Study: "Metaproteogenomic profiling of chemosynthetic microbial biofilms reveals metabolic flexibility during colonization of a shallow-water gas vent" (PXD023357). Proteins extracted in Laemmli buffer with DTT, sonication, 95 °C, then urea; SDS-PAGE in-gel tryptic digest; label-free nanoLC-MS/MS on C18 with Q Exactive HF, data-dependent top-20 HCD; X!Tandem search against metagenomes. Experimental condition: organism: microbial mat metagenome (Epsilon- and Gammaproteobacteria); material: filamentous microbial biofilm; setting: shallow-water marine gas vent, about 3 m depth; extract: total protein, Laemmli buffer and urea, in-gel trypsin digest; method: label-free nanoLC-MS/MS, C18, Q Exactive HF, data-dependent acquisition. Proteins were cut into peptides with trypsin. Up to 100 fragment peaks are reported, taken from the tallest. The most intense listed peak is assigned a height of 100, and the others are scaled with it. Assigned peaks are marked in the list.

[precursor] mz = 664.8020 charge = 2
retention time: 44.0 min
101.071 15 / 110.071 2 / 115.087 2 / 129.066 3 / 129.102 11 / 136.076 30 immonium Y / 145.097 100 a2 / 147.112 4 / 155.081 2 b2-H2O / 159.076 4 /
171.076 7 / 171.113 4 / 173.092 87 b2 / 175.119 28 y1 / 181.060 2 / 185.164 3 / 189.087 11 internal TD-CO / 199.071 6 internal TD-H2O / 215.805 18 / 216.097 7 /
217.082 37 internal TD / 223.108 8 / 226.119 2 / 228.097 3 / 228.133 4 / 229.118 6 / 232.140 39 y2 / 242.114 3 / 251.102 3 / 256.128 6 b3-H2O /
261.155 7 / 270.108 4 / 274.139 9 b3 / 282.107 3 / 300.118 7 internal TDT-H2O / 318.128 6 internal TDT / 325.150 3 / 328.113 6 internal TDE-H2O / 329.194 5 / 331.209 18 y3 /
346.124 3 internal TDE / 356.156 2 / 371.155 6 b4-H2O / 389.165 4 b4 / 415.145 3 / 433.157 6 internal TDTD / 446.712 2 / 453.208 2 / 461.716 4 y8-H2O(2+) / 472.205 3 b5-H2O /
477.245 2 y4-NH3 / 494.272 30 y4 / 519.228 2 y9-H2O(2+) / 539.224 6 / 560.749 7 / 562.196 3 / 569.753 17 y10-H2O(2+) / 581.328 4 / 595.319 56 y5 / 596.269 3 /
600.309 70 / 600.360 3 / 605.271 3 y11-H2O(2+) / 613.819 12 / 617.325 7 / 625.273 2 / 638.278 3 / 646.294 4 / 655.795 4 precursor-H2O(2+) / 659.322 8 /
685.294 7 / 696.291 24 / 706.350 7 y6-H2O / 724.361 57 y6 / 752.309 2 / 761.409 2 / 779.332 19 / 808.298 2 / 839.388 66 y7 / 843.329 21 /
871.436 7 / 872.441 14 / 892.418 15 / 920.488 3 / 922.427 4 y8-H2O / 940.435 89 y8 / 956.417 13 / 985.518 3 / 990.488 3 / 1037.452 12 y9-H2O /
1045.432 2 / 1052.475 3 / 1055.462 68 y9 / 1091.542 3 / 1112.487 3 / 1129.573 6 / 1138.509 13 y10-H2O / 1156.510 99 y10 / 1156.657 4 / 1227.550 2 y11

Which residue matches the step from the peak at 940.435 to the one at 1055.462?
Here the gap is 115.027, a match for aspartate (D) with its residue mass of 115.027.

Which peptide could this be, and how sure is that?
  TATDTDETYVGR | 0.99

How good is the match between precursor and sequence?
Calc. m/z 664.8019, error +0.2 ppm.

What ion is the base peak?
The ion a2 gives the peak at m/z 145.097; it corresponds to the first 2 residues (TA), charge 1+, minus CO.

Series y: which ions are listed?
y1, y2, y3, y4, y5, y6, y7, y8, y9, y10 and y11.